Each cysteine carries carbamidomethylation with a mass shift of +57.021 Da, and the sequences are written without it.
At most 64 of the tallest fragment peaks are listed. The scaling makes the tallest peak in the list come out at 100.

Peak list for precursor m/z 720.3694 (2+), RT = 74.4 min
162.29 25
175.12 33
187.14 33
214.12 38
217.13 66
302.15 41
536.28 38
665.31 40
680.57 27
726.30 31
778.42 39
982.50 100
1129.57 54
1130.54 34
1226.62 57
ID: VNPFGFIETPYR, 0.99
Mods: none | Formula: C69H98N16O18 | Calculated monoisotopic mass: 1438.7245 Da | Precursor error: -0.2 ppm
Assigned peaks: 982.50 [y8], 1226.62 [y10], 1129.57 [y9], 302.15 [int PFG], 665.31 [y5], 778.42 [y6], 536.28 [y4], 214.12 [b2], 175.12 [y1]

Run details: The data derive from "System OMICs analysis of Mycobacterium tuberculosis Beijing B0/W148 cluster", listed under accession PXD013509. Sample species: Mycobacterium tuberculosis. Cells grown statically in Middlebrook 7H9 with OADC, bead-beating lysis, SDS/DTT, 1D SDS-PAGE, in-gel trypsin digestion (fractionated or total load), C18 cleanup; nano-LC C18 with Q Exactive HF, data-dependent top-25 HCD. The sample: material: cells; medium: Middlebrook 7H9 with OADC; extract: whole-cell lysate, in-gel trypsin digest. Protein cleavage by trypsin.